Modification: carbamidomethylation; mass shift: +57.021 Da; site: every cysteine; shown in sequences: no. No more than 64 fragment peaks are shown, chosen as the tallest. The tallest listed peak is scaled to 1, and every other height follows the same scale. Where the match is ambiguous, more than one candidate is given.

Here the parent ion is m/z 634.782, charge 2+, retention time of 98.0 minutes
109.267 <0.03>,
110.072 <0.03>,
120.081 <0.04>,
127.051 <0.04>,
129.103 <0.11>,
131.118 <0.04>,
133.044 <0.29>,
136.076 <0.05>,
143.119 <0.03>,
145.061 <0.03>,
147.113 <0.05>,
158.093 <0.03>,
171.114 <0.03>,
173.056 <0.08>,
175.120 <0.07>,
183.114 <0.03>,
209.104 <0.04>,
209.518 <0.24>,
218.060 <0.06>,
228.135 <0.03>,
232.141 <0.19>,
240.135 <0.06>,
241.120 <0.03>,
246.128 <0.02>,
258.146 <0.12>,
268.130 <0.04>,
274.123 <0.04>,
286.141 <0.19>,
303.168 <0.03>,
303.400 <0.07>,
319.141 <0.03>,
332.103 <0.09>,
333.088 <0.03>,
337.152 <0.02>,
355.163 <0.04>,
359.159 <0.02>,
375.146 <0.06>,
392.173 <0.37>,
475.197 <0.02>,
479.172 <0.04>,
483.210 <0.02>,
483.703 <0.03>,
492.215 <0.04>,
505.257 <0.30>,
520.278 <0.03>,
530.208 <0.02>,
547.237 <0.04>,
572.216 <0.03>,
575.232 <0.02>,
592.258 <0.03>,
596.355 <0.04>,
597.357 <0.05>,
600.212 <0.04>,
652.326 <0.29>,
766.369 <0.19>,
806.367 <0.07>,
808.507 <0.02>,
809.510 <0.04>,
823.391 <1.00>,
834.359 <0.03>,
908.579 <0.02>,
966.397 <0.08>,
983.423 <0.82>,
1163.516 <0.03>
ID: DGLCGNFLCGR
Confidence in the match: 0.99
Backbone bonds with an ion: 9 of 10
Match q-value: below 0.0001
Observed mass: 1267.549 Da
Order taken from the database: D1-G2
Ions assigned:
120.081: immonium F
133.044: immonium C(cam)
143.119: internal GL-CO
145.061: a(2)
158.093: y(1)-NH3
171.114: internal GL
173.056: b(2)
175.120: y(1)
218.060: internal CG
232.141: y(2)
246.128: internal LC-CO
258.146: a(3)
268.130: b(3)-H2O
274.123: internal LC
286.141: b(3)
319.141: internal GNF
332.103: internal CGN
375.146: y(3)-NH3
392.173: y(3)
479.172: internal CGNF
483.703: y(8)-NH3^2
492.215: y(8)^2
505.257: y(4)
600.212: b(6)-NH3
652.326: y(5)
766.369: y(6)
806.367: y(7)-NH3
823.391: y(7)
966.397: y(8)-NH3
983.423: y(8)

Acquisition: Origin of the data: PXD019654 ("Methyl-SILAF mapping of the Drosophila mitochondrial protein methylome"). Source organism: Drosophila melanogaster. The proteins were cleaved with trypsin. Frag. method: HCD.